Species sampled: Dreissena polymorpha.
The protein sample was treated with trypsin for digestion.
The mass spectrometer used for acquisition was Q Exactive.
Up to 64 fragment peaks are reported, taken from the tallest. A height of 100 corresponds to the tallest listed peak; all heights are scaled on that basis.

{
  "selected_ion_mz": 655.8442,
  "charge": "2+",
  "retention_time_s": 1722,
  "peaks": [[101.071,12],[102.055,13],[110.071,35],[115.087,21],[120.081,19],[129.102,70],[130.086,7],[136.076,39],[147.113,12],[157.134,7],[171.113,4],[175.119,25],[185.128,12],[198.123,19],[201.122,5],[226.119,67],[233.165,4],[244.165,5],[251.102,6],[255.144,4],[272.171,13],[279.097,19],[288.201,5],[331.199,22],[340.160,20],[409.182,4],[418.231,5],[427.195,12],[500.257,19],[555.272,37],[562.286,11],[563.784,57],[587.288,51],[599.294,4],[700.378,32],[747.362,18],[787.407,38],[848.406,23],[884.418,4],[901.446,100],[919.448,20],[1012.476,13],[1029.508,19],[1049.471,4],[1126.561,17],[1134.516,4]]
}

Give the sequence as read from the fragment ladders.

The neutral mass is 1309.674 Da for the 2+ precursor at m/z 655.8442.

y ladder from the C-terminus, baseline water + proton = 19.018:
y1 175.119: +156.101 = R
y2 272.171: +97.052 = P
y 500.257: +228.086 = perhaps M + P, or N + N (order unknown)
y 587.288: +87.031 = S
y 700.378: +113.090 = L/I
y 787.407: +87.029 = S
y 901.446: +114.039 = N
y 1029.508: +128.062 = Q
y 1126.561: +97.053 = P
Step from the final y ion to the whole peptide (MH+): 184.12 = perhaps A + L/I (order unknown)

Partial sequence: [gap 184.12]PQNSLS[gap 228.086]PR. Any L could be I.

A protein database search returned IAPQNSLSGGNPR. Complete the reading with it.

184.12: IA, 184.121 by calculation
228.086: GGN, 228.086 by calculation
Calculated mass 1309.674 Da; observed 1309.674 Da.

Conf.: 99%
Annotation: y1+ 175.119, y2+ 272.171, y5+ 500.257, y6+ 587.288, y7+ 700.378, y8+ 787.407, y9+ 901.446, y10+ 1029.508, y11+ 1126.561, y11++ 563.784, y12++ 599.294, b2+ 185.128, y2-NH3+ 255.144, y9-NH3+ 884.418, y10-NH3+ 1012.476, y11-NH3++ 555.272, a2+ 157.134, int. PQ-CO 198.123, int. SL 201.122, int. PQ 226.119, int. PQN 340.160, int. PQNS 427.195, Q immonium 101.071